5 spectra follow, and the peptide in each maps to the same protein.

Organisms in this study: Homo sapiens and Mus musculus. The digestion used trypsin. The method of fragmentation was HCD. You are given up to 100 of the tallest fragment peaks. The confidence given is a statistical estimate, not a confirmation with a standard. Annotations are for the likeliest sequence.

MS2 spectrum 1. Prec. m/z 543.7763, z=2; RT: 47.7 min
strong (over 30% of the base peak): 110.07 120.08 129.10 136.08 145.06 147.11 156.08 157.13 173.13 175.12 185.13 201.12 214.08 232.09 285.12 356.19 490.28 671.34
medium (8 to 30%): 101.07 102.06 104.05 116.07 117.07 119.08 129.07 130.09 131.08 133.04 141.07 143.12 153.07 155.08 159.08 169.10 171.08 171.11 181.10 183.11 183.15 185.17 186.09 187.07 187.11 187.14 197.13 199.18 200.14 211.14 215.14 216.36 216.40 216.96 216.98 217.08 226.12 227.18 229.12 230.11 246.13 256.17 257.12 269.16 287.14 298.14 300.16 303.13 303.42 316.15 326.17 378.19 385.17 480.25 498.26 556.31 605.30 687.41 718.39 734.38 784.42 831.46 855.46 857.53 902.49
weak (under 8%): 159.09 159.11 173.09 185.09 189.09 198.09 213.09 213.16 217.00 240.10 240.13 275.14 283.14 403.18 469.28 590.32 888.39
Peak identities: y1 +H 156.08, y2 +L 269.16, y3 +S 356.19, y4 +I 469.28, y5 +S 556.31, y6 +D 671.34, y7 +I 784.42, y8 +A 855.46, b2 +SG 145.06, b3 +S 232.09, b4 +A 303.13, b3-H2O 214.08, b4-H2O 285.12, a2 117.07, a4 275.14, int. IDS-H2O 298.14, int. AID 300.16, int. IDS 316.15, int. DSIS 403.18, Imm-H 110.07
Potential peptides:
  SGSAIDSISLH: 99%

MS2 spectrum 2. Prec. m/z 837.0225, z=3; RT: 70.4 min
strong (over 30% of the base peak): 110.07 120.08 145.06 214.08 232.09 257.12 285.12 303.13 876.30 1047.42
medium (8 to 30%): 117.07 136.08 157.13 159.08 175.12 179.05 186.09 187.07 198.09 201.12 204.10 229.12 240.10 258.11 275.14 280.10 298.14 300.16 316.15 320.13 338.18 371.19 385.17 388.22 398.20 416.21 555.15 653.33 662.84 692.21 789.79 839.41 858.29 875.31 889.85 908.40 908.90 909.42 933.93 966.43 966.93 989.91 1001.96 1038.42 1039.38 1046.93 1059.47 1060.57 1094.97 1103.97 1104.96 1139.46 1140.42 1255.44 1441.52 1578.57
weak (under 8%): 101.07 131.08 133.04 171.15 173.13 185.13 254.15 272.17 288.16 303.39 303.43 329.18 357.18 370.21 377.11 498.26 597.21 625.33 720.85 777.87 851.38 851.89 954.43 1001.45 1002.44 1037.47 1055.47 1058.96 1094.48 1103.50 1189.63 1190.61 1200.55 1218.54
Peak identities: y1 +C[Carbamidomethyl] 179.05, y2 +T 280.10, y4 +C[Carbamidomethyl]N[Deamidated] 555.15, y5 +H 692.21, y7 +PS 876.30, y9 +TY 1140.42, y10 +D 1255.44, y11 +W 1441.52, y12 +H 1578.57, y12^2+ 789.79, y14^2+ +SL 889.85, y16^2+ +SI 989.91, y17^2+ +D 1047.42, y18^2+ +I 1103.97, b2 +SG 145.06, b3 +S 232.09, b4 +A 303.13, b5 +I 416.21, b17^2+ 909.42, y3-H2O 377.11, y7-H2O 858.29, y17-H2O^2+ 1038.42, b3-H2O 214.08, b4-H2O 285.12, b5-H2O 398.20, a2 117.07, a3 204.10, a4 275.14, a5 388.22, int. SA-CO 131.08, int. AI-CO 157.13, int. SA 159.08, int. SI-CO 173.13, int. AI 185.13, int. SI 201.12, int. ID 229.12, int. SIS 288.16, int. IDS-H2O 298.14, int. AID 300.16, int. IDS 316.15, int. GSAI 329.18, int. SLH 338.18, int. PSHC[Carbamidomethyl]N[Deamidated] 597.21, Imm-H 110.07, Imm-C(cam) 133.04, Imm-Y 136.08
Potential peptides:
  SGSAIDSISLHWDTYPSHC[Carbamidomethyl]N[Deamidated]TC[Carbamidomethyl]: 99%

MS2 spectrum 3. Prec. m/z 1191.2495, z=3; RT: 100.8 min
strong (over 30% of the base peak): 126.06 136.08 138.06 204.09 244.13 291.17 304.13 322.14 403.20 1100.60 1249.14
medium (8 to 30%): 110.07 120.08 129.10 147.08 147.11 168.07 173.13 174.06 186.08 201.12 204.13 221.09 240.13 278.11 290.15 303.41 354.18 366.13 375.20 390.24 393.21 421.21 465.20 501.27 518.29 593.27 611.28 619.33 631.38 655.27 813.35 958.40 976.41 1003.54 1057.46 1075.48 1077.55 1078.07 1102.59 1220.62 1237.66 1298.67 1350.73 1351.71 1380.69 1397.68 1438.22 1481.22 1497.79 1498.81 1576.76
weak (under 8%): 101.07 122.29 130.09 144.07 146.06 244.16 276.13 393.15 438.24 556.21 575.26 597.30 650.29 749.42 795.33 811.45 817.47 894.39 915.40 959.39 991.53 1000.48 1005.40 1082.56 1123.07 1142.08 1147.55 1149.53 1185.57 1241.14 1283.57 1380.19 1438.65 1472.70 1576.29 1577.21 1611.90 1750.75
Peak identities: y1 +K 147.11, y2 +G 204.13, y3 +S 291.17, y4 +V 390.24, y5 +Q 518.29, y6 +I 631.38, y8 +SV 817.47, y10 +GE 1003.54, y11 +P 1100.60, y12 +H 1237.66, y12^2+ 619.33, y13 +L 1350.73, y14 +F 1497.79, y14^2+ 749.42, y18^2+ 991.53, y20^2+ +GD 1077.55, y23^2+ +GTQ 1220.62, y24^2+ +G 1249.14, y25^2+ +V 1298.67, y26^2+ +Y 1380.19, y28^2+ +SD 1481.22, y29^2+ +W[Trp->Kynurenin] 1576.29, b2 +YG 221.09, b3 +T 322.14, b4 +V 421.21, b5 +W[Trp->Kynurenin] 611.28, b7 +SD 813.35, b8 +Y 976.41, b9 +V 1075.48, y1-H2O 129.10, y1-NH3 130.09, y5-NH3 501.27, y11-H2O 1082.56, y28-NH3^2+ 1472.70, b3-H2O 304.13, b4-H2O 403.20, b5-H2O 593.27, b7-H2O 795.33, b8-H2O 958.40, b9-H2O 1057.46, a4 393.21, parent-NH3^3+ 1185.57, int. TV-CO 173.13, int. TV 201.12, int. VSG 244.13, int. W[Trp->Kynurenin]S 278.11, int. VW[Trp->Kynurenin] 290.15, int. SDYV 465.20, int. W[Trp->Kynurenin]SDY 556.21, Imm-Q 101.07, Imm-H 110.07, Imm-F 120.08, Imm-Y 136.08, y26^2+ 13C 1380.69
Potential peptides:
  YGTVW[Trp->Kynurenin]SDYVGGTQGDLEEIFLHPGESVIQVSGK: 90%

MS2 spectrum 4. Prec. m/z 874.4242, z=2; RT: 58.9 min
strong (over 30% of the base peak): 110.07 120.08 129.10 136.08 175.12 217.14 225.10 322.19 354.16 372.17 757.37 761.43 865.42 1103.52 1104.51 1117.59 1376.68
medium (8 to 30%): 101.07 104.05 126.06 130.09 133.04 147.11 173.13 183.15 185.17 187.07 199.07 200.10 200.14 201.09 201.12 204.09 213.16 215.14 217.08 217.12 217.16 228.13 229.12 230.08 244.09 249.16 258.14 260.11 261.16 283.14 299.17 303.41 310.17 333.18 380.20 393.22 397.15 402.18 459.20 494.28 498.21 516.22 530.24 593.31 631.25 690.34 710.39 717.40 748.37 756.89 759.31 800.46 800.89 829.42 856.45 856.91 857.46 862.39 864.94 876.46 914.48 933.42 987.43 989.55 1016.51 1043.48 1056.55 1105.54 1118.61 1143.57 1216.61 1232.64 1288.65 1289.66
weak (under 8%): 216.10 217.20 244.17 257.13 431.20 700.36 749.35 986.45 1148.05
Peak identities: y1 +R 175.12, y2 +F 322.19, y3 +A 393.22, y4 +T 494.28, y7 +GPI 761.43, y8 +D 876.46, y9 +L 989.55, y10 +Q 1117.59, y11 +N[Deamidated] 1232.64, y12 +G 1289.66, y13 +S 1376.68, y14^2+ +H 757.37, y15^2+ +S 800.89, b3 +FSH 372.17, b4 +S 459.20, b5 +G 516.22, b6 +N[Deamidated] 631.25, b7 +Q 759.31, b9 +LD 987.43, y14-H2O^2+ 748.37, b3-H2O 354.16, b5-H2O 498.21, a4 431.20, parent-H2O^2+ 865.42, int. LD-CO 201.12, int. IT 215.14, int. N[Deamidated]Q-CO 216.10, int. SH 225.10, int. LD 229.12, int. N[Deamidated]Q 244.09, int. HSGN[Deamidated] 397.15, Imm-Q 101.07, Imm-H 110.07, Imm-F 120.08
Potential peptides:
  FSHSGN[Deamidated]QLDGPITAFR: 98%

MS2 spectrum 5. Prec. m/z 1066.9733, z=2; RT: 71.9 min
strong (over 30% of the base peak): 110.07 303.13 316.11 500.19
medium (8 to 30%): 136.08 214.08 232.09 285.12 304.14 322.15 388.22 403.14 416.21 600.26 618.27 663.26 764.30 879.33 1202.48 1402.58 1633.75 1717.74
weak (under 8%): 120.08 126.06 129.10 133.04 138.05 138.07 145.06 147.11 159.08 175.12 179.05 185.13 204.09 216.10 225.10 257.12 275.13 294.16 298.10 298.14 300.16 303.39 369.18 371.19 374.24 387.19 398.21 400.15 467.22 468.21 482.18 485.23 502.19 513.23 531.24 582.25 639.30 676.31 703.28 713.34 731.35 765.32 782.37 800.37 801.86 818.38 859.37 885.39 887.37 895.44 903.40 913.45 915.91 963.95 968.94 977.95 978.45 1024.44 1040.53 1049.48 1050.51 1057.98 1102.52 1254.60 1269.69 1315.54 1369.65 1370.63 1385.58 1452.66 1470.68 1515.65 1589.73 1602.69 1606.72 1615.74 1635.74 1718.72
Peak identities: y1 +C[Carbamidomethyl] 179.05, y2 +H 316.11, y3 +S 403.14, y4 +P 500.19, y5 +Y 663.26, y6 +T 764.30, y7 +D 879.33, y9 +HW 1202.48, y10 +L 1315.54, y11 +S 1402.58, y12 +I 1515.65, y13 +S 1602.69, y13^2+ 801.86, y14 +D 1717.74, y14^2+ 859.37, y15^2+ +I 915.91, b2 +SG 145.06, b3 +S 232.09, b4 +A 303.13, b5 +I 416.21, b6 +D 531.24, b7 +S 618.27, b8 +I 731.35, b9 +S 818.38, b12 +LHW 1254.60, b13 +D 1369.65, b14 +T 1470.68, b15 +Y 1633.75, b18^2+ +PSH 977.95, y2-H2O 298.10, y4-H2O 482.18, b3-H2O 214.08, b4-H2O 285.12, b5-H2O 398.21, b6-H2O 513.23, b7-H2O 600.26, b8-H2O 713.34, b9-H2O 800.37, b10-H2O 913.45, b11-H2O 1050.51, b13-H2O^2+ 676.31, b14-H2O 1452.66, b15-H2O 1615.74, b18-H2O^2+ 968.94, a4 275.13, a5 388.22, parent-H2O^2+ 1057.98, int. SA 159.08, int. AI 185.13, int. GSA 216.10, int. SH 225.10, int. AID 300.16, int. PSH-H2O 304.14, int. PSH 322.15, int. SAID 387.19, Imm-H 110.07, Imm-C(cam) 133.04, Imm-Y 136.08, b18^2+ 13C 978.45
Potential peptides:
  SGSAIDSISLHWDTYPSHC[Carbamidomethyl]: 99%

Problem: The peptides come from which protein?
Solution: Zymogen granule membrane protein 16 (Zg16, Q8K0C5, Mus musculus).

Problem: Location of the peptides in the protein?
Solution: FSHSGNQLDGPITAFR (38-53), YGTVWSDYVGGTQGDLEEIFLHPGESVIQVSGK (68-100), SGSAIDSISLH (146-156), SGSAIDSISLHWDTYPSHC (146-164), SGSAIDSISLHWDTYPSHCNTC (146-167).

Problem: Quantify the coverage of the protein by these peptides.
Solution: They account for 71 of the protein's 167 residues (43%).